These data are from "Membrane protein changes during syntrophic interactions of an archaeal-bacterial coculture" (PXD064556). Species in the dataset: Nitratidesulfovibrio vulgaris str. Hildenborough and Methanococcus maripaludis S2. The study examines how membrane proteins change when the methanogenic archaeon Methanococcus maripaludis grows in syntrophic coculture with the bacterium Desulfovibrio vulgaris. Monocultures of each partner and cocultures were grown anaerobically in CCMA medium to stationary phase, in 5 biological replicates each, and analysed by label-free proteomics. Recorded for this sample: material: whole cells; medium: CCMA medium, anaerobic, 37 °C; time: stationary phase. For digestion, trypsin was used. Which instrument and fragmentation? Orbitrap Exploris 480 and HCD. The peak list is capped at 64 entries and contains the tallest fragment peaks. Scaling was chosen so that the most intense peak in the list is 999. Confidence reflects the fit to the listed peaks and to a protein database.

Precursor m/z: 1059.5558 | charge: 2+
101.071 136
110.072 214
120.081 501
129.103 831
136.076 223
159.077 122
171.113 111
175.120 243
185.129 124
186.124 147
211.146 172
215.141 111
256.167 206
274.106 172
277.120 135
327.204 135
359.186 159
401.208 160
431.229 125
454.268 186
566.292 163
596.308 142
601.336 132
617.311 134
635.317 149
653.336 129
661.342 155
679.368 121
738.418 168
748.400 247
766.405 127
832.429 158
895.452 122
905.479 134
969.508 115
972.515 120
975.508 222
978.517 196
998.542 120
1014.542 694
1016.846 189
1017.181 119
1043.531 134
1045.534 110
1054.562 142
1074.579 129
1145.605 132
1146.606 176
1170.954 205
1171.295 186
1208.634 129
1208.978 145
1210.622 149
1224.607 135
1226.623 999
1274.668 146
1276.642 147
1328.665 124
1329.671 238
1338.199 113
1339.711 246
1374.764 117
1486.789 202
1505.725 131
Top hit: GVVVASTTEEAVAALDEIMGR
ID confidence: probable, 85%
Lower-ranked matches: ALAPQDM(ox)SGTRVMVTLGPTR selected as M+1 - outside chance, 5%
Chemical formula: C89H152N24O33S
Calculated monoisotopic mass: 2117.0674 Da
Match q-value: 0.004
Protein's organism: Nitratidesulfovibrio vulgaris
Precursor neutral mass: 2117.097 Da
Residues whose order the peaks leave open: G1-V3, V4-E10, A11-G20
Identified fragments under the best match:
a2: 129.103
y1: 175.120
b3: 256.167
y11: 1145.605
y11 M+1: 1146.606